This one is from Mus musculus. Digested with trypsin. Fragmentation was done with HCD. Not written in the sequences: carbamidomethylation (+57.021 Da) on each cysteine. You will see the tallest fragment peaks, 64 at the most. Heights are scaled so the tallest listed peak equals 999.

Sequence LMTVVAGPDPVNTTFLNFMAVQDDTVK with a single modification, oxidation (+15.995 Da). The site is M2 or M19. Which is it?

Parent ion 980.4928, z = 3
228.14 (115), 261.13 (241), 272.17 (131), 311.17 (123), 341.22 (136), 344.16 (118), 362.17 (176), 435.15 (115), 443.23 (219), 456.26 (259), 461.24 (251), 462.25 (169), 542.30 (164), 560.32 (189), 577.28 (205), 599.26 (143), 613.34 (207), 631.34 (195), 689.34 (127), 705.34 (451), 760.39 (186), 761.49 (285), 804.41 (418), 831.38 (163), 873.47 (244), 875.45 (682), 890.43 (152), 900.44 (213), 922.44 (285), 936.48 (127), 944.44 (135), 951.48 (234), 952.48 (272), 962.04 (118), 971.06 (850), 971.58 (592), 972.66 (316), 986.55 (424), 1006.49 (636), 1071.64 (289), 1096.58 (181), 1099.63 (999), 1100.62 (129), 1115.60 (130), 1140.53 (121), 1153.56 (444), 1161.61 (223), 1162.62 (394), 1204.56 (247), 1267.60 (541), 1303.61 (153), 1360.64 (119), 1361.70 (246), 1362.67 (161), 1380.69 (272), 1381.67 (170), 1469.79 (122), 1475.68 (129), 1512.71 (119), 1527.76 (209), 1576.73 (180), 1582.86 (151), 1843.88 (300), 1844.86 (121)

Agreement with y9 at 1006.49, y10 at 1153.56 and y11 at 1267.60 is found for M2 but not for M19. The answer is M2, corresponding to LM(+15.99)TVVAGPDPVNTTFLNFMAVQDDTVK.

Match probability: 99%
Fragment matches: 462.25 [y4], 577.28 [y5], 705.34 [y6], 804.41 [y7], 875.45 [y8], 1006.49 [y9], 1153.56 [y10], 1267.60 [y11], 1380.69 [y12], 1527.76 [y13], 1843.88 [y16], 922.44 [y16^2], 261.13 [b2], 362.17 [b3], 461.24 [b4], 560.32 [b5], 631.34 [b6], 900.44 [b9], 1096.58 [b11], 1362.67 [y12-H2O], 344.16 [b3-H2O], 443.23 [b4-H2O], 542.30 [b5-H2O], 613.34 [b6-H2O], 228.14 [LN internal], 311.17 [PVN internal]